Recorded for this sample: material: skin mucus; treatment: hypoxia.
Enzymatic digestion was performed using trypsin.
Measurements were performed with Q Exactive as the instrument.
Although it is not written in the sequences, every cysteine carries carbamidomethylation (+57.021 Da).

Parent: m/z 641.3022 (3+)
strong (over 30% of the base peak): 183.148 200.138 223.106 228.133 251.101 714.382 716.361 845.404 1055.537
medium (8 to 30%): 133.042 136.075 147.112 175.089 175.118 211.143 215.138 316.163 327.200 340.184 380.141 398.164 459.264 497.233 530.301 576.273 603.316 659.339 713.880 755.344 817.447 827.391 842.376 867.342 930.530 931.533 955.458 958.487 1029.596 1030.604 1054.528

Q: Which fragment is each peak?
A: y1 +R 175.118, y4 +NVA 459.264, y5 +A 530.301, y6 +E 659.339, y7 +G 716.361, y8 +E 845.404, y9 +I 958.487, y10 +P 1055.537, b5 576.273, b7 +MC 867.342, y8-H2O 827.391, b3-H2O 316.163, PIE internal 340.184, immonium C(cam) 133.042

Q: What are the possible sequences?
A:
- FSVQNMCPIEGEANVAR 99%